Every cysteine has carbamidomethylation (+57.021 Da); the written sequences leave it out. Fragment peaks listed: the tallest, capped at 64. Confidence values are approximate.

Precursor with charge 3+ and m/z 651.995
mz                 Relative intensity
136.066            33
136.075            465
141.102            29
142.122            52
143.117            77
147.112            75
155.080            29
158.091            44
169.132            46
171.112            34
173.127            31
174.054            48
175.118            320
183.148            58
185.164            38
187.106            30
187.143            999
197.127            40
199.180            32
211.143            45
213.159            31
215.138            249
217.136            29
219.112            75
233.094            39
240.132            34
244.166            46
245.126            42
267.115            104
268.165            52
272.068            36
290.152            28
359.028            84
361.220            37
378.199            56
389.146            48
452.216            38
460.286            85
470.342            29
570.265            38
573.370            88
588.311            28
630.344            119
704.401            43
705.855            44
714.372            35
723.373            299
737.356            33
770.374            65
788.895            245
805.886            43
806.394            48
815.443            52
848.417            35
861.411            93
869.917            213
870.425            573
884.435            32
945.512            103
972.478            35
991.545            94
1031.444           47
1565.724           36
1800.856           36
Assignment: TLYMGEASRPFLVQADR - 99%
Modifications: none
Formula: C86H136N24O26S
Theoretical neutral mass: 1952.9778 Da
Intensity explained: 62%
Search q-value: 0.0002
Source protein: Putative Small-conductance mechanosensitive ion channel (NITMOv2_3885, A0A0K2GI23)
Protein positions: 285-301
Residues whose order the peaks leave open: T1-L2, G5-E6, A7-R9, P10-L12, Q14-D16
Annotated peaks:
* 136.075 = imm(Y)
* 158.091 = y1-NH3
* 175.118 = y1
* 185.164 = int LV-CO
* 187.143 = a2
* 197.127 = b2-H2O
* 213.159 = int LV
* 215.138 = b2
* 245.126 = y4++
* 378.199 = b3
* 389.146 = int MGEA
* 588.311 = y5
* 630.344 = y11++
* 714.372 = y13-H2O++
* 723.373 = y13++
* 788.895 = y14++
* 861.411 = y15-H2O++
* 870.425 = y15++
* 945.512 = y8

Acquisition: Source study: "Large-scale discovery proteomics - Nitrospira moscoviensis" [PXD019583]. Source organism: Nitrospira moscoviensis. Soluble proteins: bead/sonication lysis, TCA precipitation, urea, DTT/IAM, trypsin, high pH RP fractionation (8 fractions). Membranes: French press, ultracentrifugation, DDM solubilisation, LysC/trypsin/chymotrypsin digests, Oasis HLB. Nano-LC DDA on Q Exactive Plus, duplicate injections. Experimental condition: run type: fraction series; strain: M-1; genome: NZ_CP011801.1; material: cells; medium: NOB mineral salts medium with nitrite; setting: membrane bioreactor, steady state; extract: soluble protein fraction, high pH reversed-phase fractionated; fraction: high pH fraction 6. The protein sample was treated with trypsin for digestion.